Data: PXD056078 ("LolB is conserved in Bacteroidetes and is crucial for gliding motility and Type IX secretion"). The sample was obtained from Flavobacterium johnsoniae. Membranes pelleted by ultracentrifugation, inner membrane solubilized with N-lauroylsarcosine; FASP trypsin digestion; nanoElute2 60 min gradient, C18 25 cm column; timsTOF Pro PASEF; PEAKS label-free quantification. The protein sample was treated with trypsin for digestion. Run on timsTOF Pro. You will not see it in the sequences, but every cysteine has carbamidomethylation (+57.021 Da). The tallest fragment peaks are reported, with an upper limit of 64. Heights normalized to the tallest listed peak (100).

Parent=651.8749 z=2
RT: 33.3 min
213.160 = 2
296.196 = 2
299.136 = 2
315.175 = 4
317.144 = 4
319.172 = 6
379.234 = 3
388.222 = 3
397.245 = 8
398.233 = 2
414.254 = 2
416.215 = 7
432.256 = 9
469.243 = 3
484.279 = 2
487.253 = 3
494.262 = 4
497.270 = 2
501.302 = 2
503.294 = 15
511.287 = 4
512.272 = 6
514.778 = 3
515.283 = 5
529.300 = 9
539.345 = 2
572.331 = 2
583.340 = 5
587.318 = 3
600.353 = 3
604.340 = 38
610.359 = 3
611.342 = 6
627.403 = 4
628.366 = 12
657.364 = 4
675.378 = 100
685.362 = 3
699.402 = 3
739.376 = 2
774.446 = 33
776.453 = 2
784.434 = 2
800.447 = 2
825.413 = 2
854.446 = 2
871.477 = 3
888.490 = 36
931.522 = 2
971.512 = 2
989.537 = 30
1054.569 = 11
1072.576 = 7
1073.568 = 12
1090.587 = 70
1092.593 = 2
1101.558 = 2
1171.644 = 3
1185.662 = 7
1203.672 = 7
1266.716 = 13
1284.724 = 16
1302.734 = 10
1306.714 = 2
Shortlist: {"VITTNVATALSGR": "99%"}
Molecular formula: C55H99N17O19 | Share of listed intensity explained: 81% | Bond coverage: 10 of 12 | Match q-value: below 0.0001 | Protein match: TonB-linked outer membrane protein, SusC/RagA family (SAMN05444388_10231, A0A1M5IDF3) | Taxon: Flavobacterium johnsoniae | Stretches of unproven order: S11-R13
Peak assignments:
675.378,y7
1090.587,y11
604.340,y6
888.490,y9
774.446,y8
989.537,y10
503.294,y5
1073.568,y11-NH3
628.366,b6
1054.569,b11-NH3
1302.734,precursor
529.300,b5
432.256,y4
397.245,b4-H2O
416.215,internal TTNV
1072.576,y11-H2O
1203.672,y12
1185.662,y12-H2O
512.272,b5-NH3
611.342,b6-NH3
319.172,y3
511.287,b5-H2O
317.144,internal TTN
657.364,y7-H2O
587.318,y6-NH3
699.402,b7
610.359,b6-H2O
296.196,b3-H2O
299.136,internal TTN-H2O
213.160,b2
800.447,b8
501.302,a5